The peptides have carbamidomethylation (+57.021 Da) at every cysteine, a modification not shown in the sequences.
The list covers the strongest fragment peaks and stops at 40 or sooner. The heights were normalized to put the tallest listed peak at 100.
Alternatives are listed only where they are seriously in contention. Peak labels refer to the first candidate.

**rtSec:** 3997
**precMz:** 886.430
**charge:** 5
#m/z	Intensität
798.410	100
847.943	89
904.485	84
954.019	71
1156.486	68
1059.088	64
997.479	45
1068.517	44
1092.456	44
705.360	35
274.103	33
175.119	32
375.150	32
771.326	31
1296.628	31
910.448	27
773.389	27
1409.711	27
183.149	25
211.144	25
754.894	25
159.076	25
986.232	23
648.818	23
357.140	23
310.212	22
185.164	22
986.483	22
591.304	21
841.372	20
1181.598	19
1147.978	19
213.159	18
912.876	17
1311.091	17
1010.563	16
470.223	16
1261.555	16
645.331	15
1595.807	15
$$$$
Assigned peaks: 175.12 [y1]; 645.33 [y5]; 773.39 [y6]; 910.45 [y7]; 997.48 [y8]; 1068.52 [y9]; 1181.60 [y10]; 591.30 [y10++]; 1296.63 [y11]; 648.82 [y11++]; 1409.71 [y12]; 705.36 [y12++]; 754.89 [y13++]; 1595.81 [y14]; 798.41 [y14++]; 847.94 [y15++]; 904.49 [y16++]; 954.02 [y17++]; 1010.56 [y18++]; 1059.09 [y19++]; 159.08 [b2]; 274.10 [b3]; 375.15 [b4]; 1092.46 [b20++]; 1156.49 [b21++]; 1261.56 [b23++]; 1311.09 [b24++]; 357.14 [b4-H2O]; 470.22 [b5-H2O]; 1147.98 [b21-NH3++]; 183.15 [internal PL-CO]; 185.16 [internal LV-CO]; 211.14 [internal PL]; 213.16 [internal LV]; 310.21 [internal PLV]
Match: TGDTIATHPGVAQWFYNDGNQPLVIVSVLDLASHQNQLDR with a calcium ion in place of two protons (+37.947 Da) (unlocalised)
Probability: 90%
Runners-up: none close
Measured neutral mass: 4427.114 Da

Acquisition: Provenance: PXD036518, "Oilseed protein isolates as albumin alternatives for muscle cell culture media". Conditions of this sample: organism: Brassica napus; material: rapeseed protein isolate; extract: alkaline extraction, acid precipitation, soluble at pH 7.2, ultrafiltration 3 kDa. Enzymatic digestion was performed using trypsin. Mass spectrometer Orbitrap Exploris 480, fragmentation HCD.